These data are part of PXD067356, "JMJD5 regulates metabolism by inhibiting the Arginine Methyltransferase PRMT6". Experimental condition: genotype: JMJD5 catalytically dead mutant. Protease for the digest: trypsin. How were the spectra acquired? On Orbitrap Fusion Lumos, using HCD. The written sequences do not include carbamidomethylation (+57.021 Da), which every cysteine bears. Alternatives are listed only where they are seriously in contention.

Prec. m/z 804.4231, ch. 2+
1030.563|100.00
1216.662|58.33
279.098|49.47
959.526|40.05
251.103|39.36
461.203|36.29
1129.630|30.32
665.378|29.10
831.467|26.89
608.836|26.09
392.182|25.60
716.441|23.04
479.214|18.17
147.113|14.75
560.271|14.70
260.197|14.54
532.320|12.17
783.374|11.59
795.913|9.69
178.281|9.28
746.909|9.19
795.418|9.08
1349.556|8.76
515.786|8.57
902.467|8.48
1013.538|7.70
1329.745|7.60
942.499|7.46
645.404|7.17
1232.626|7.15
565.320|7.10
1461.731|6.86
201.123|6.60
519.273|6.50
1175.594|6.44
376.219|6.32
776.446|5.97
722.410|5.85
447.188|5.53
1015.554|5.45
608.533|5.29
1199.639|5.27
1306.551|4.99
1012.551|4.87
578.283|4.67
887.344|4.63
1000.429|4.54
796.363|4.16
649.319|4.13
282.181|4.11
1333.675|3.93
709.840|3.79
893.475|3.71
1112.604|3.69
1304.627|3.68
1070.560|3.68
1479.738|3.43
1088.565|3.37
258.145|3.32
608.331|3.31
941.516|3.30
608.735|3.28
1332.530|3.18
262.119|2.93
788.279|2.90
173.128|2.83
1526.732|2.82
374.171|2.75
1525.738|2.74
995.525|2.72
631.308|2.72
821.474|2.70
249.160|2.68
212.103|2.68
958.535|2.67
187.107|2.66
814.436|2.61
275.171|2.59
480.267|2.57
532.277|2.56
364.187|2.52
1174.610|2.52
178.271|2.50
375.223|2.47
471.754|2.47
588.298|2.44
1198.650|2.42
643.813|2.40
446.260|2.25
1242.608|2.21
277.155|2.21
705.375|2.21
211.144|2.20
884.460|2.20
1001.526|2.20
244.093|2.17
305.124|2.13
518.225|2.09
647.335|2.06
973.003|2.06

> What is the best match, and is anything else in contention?
- DYLSVAQDALRTQK | very strong

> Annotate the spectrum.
[(147.113, "y1"), (173.128, "int. LS-CO"), (187.107, "int. SV"), (201.123, "int. LS"), (244.093, "int. QD"), (249.160, "int. YL-CO"), (251.103, "a2"), (258.145, "y2-NH3"), (275.171, "y2"), (277.155, "int. YL"), (279.098, "b2"), (364.187, "a3"), (374.171, "b3-H2O"), (376.219, "y3"), (392.182, "b3"), (461.203, "b4-H2O"), (471.754, "y8-NH3++"), (479.214, "b4"), (480.267, "y8++"), (515.786, "y9++"), (532.320, "y4"), (560.271, "b5-H2O"), (565.320, "y10++"), (578.283, "b5"), (608.836, "y11++"), (631.308, "b6-H2O"), (645.404, "y5"), (649.319, "b6"), (665.378, "y12++"), (716.441, "y6"), (746.909, "y13++"), (795.418, "p-H2O++"), (795.913, "p-NH3++"), (814.436, "y7-NH3"), (831.467, "y7"), (941.516, "y8-H2O"), (942.499, "y8-NH3"), (959.526, "y8"), (1012.551, "y9-H2O"), (1013.538, "y9-NH3"), (1030.563, "y9"), (1112.604, "y10-NH3"), (1129.630, "y10"), (1198.650, "y11-H2O"), (1199.639, "y11-NH3"), (1216.662, "y11"), (1232.626, "b11"), (1329.745, "y12"), (1333.675, "b12"), (1461.731, "b13")]

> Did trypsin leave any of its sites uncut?
Missed cleavages: 1; C-terminal to R11.